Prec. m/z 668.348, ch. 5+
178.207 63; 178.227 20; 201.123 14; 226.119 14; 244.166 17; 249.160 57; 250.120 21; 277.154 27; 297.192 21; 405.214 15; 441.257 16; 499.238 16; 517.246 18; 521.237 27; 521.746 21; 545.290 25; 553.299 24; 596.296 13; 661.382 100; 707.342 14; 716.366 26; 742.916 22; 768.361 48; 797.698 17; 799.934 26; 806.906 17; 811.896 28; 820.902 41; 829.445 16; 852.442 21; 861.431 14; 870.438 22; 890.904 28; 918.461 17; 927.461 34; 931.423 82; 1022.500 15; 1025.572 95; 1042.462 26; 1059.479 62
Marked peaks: 201.123 a2+, 250.120 b4-H2O++, 277.154 y4++, 297.192 PAK internal, 441.257 y11+++, 499.238 b4-H2O+, 517.246 b4+, 553.299 y4+, 596.296 b5-H2O+, 661.382 y11++, 716.366 y5+, 742.916 y12++, 799.934 y13++, 811.896 b14-H2O++, 820.902 b14++, 829.445 y6+, 861.431 b15-H2O++, 870.438 b15++, 918.461 b16-H2O++, 927.461 b16++, 1025.572 y8+
Shortlist:
#1 EVKC[+57.0215]PFPLRPDN[-17.0265]GFVNYPAKPVLYYKDK 0.35
Precursor neutral mass: 3336.704 Da

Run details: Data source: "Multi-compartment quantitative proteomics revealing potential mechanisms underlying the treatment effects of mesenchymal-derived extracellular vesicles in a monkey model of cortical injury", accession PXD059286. The sample was sourced from Macaca mulatta. Recorded for this sample: material: depleted plasma; health: cortical injury of primary motor cortex; time: 14 days after injury (before second infusion). The proteins had been digested by trypsin. Instrument used: Orbitrap Fusion Lumos. Fragmentation used: HCD.